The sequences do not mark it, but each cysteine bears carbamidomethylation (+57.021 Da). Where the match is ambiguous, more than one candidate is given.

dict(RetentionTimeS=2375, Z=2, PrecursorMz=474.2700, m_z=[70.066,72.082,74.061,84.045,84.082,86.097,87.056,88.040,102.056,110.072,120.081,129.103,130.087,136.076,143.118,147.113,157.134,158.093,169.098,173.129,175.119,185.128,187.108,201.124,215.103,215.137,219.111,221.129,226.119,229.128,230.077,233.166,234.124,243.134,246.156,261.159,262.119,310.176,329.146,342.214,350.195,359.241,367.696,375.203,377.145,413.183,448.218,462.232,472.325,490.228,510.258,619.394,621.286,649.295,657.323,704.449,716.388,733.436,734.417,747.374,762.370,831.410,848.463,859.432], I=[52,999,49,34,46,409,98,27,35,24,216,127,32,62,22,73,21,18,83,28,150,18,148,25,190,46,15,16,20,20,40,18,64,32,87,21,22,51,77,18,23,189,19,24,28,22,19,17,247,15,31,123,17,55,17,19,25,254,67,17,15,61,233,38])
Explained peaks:
imm V: 72.082
imm L/I: 86.097
imm N: 87.056
imm D: 88.040
imm F: 120.081
int LA-CO: 157.134
y1-NH3: 158.093
y1: 175.119
int LA: 185.128
a2: 187.108
b2: 215.103
y2-NH3: 229.128
int DN: 230.077
int FL-CO: 233.166
int NF-CO: 234.124
y2: 246.156
int FL: 261.159
int NF: 262.119
b3: 329.146
y3-NH3: 342.214
y3: 359.241
int NFL: 375.203
int DNF: 377.145
y4: 472.325
int DNFL: 490.228
y5: 619.394
y6: 733.436
y7: 848.463
Peptide: VDNFLLAR [very high]
PTMs: none
Theoretical neutral mass: 946.5236 Da
Precursor error: +1.9 ppm
Backbone bonds with an ion: 7 of 7
Protein: Pseudouridine synthase (rluC, A0A6L9JIZ1)
Residues: 22-29
Protein's organism: Photorhabdus laumondii
Stretches of unproven order: none
Probably co-isolated: TFRDELFAEYK, 3+, precursor 473.57. Ions: y1 147.113, y2 310.176, y4 510.258, b5 649.295, y5 657.323, b6 762.370

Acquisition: Material from Photorhabdus laumondii was analysed. The protein sample was treated with trypsin for digestion. MS/MS acquired on Q Exactive.